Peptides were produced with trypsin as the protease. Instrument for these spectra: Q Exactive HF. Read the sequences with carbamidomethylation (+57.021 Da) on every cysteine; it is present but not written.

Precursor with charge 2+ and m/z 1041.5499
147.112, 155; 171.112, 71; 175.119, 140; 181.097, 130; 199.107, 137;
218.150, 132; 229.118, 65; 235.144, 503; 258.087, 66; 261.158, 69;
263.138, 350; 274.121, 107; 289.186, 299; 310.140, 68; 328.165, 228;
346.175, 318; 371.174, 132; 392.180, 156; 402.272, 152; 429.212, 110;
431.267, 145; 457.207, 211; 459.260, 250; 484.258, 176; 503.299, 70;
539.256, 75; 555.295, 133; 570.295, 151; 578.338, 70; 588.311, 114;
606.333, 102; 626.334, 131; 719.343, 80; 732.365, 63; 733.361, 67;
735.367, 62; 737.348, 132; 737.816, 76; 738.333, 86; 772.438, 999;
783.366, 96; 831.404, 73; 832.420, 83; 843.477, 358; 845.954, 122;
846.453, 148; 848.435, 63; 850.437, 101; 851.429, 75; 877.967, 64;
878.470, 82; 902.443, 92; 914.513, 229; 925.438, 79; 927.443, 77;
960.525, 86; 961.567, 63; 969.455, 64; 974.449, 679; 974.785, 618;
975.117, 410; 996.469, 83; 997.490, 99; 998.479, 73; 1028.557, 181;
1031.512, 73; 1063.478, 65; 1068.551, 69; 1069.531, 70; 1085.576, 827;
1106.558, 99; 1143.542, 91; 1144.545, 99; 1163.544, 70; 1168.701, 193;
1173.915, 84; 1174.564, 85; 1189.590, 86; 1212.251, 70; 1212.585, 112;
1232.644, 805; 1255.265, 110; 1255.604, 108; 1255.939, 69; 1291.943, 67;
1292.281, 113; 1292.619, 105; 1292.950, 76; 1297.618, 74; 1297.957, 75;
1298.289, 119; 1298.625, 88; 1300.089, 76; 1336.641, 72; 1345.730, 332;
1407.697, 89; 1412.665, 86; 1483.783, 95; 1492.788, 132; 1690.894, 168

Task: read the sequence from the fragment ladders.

With m/z 1041.5499 and charge 2+, the precursor has a neutral mass of 2081.085 Da.

y series | from C-terminus | start H2O + H+ (19.018):
y1 147.112: +128.094 = K
y2 218.150: +71.038 = A
y3 289.186: +71.036 = A
y4 402.272: +113.086 = L/I
y 772.438: +370.166 = residues not identified by this step
y 843.477: +71.039 = A
y 914.513: +71.036 = A
y 1028.557: +114.044 = N
y 1085.576: +57.019 = G
y 1232.644: +147.068 = F
y 1345.730: +113.086 = L/I
y 1492.788: +147.058 = F
y 1690.894: +198.106 = possibly P + T (order not shown)
Step from the last y ion to MH+: 391.20 = residues not identified by this step

Start at 1.007 (a proton) and follow the b series from the N-terminus:
b2 263.138: +262.131 = possibly V + Y (order not shown)
b3 392.180: +129.042 = E
b 737.348: +345.168 = residues not identified by this step
b 850.437: +113.089 = L/I
b 997.490: +147.053 = F
b 1407.697: +410.207 = residues not identified by this step

Joining the ladders at b 1407.697 and y 772.438: 97.04 = P
Joining the ladders at b 1407.697 and y 402.272: 273.13 = possibly C(+57.02) + L/I, or S + W (order not shown)

Together the steps give <gap 262.131>E<gap 198.106>FLFGNAAP<gap 273.13>LAAK, with each open stretch written as its mass. Leu and Ile weigh the same, so both are written L.

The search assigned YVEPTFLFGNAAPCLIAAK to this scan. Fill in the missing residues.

262.131 Da is YV, whose residues add up to 262.132.
198.106 Da is PT, whose residues add up to 198.100.
273.13 Da is C(cam)L, whose residues add up to 273.115.
Whole peptide: calculated 2081.066 Da, measured 2081.085.

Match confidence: 0.90
Identified fragments: 147.112 y1, 218.150 y2, 289.186 y3, 402.272 y4, 772.438 y7, 843.477 y8, 914.513 y9, 1028.557 y10, 1085.576 y11, 1232.644 y12, 1345.730 y13, 1492.788 y14, 1690.894 y16, 845.954 y16++, 263.138 b2, 392.180 b3, 737.348 b6, 850.437 b7, 997.490 b8, 1407.697 b13, 1068.551 y11-NH3, 719.343 b6-H2O, 832.420 b7-H2O, 1292.619 b12-H2O, 235.144 a2, 171.112 int(PT-CO), 181.097 int(PT-H2O), 199.107 int(PT), 229.118 int(VE), 261.158 int(FL), 274.121 int(CL), 328.165 int(PTF-H2O), 346.175 int(PTF), 371.174 int(PCL), 459.260 int(PTFL), 484.258 int(PCLI), 555.295 int(PCLIA), 626.334 int(PCLIAA), 846.453 y16++ isotope